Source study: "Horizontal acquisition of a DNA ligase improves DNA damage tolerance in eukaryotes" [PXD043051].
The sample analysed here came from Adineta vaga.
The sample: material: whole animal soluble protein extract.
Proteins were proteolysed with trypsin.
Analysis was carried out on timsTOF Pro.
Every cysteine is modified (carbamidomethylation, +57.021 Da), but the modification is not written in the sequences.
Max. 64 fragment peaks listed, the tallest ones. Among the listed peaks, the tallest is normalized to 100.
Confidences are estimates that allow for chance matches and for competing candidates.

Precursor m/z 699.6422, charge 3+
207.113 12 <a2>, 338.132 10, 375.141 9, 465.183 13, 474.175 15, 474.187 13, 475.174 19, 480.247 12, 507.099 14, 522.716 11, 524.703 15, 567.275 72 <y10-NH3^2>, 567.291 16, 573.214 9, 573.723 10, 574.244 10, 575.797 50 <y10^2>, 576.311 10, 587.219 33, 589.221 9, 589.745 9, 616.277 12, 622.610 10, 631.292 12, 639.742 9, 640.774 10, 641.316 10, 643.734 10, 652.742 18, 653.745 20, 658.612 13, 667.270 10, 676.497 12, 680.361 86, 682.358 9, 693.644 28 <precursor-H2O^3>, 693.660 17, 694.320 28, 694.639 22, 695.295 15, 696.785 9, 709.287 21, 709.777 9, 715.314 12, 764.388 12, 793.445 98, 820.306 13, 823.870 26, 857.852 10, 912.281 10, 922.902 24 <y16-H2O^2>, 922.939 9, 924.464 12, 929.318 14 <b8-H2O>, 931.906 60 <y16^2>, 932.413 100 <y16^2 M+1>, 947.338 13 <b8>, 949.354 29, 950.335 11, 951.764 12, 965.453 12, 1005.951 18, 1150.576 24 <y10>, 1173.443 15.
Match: SFSM[+15.9949]FSDEEEVLLSM[+15.9949]GTR (0.40); alternatively HDDM[+15.9949]DHNTRNAWEQRR (0.10)
Another sequence also explains some of the peaks.
Precursor neutral mass: 2095.905 Da